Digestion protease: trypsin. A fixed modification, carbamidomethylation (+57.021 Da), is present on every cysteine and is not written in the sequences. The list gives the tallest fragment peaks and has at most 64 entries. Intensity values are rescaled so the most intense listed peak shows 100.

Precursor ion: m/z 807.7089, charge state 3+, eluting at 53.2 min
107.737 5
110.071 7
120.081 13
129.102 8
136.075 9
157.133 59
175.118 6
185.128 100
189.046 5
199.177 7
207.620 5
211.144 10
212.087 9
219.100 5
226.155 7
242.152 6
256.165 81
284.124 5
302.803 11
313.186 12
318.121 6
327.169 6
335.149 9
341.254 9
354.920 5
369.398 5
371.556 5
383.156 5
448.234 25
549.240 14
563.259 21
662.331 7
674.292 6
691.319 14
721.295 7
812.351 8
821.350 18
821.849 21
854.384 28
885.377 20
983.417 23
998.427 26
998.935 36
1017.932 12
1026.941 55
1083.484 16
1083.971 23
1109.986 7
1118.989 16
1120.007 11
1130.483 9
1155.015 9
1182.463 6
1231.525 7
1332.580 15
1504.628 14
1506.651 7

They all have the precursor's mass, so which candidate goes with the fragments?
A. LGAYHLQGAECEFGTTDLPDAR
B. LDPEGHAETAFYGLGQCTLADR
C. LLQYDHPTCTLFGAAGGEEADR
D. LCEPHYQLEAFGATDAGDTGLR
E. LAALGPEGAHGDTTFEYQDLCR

LAALGPEGAHGDTTFEYQDLCR, labeled E. Ion types: b and y; matched: 3 for A, 1 for B, 1 for C, 1 for D and 19 for E.

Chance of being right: 0.99
Assignments:
110.07 → imm(H)
120.08 → imm(F)
136.08 → imm(Y)
157.13 → a2
175.12 → y1
185.13 → b2
256.17 → b3
284.12 → internal-GPE
313.19 → internal-AALG
318.12 → y2-NH3
335.15 → y2
448.23 → y3
549.24 → internal-PEGAHG
563.26 → y4
674.29 → y5-NH3
691.32 → y5
812.35 → y13-H2O(2+)
821.35 → y13(2+)
821.85 → y13(2+) 13C
854.38 → y6
885.38 → y15(2+)
983.42 → y7
998.43 → y17(2+)
998.94 → y17(2+) 13C
1017.93 → y18-H2O(2+)
1026.94 → y18(2+)
1083.48 → y19(2+)
1109.99 → y20-H2O(2+)
1118.99 → y20(2+)
1130.48 → y8
1231.53 → y9
1332.58 → y10
1504.63 → y12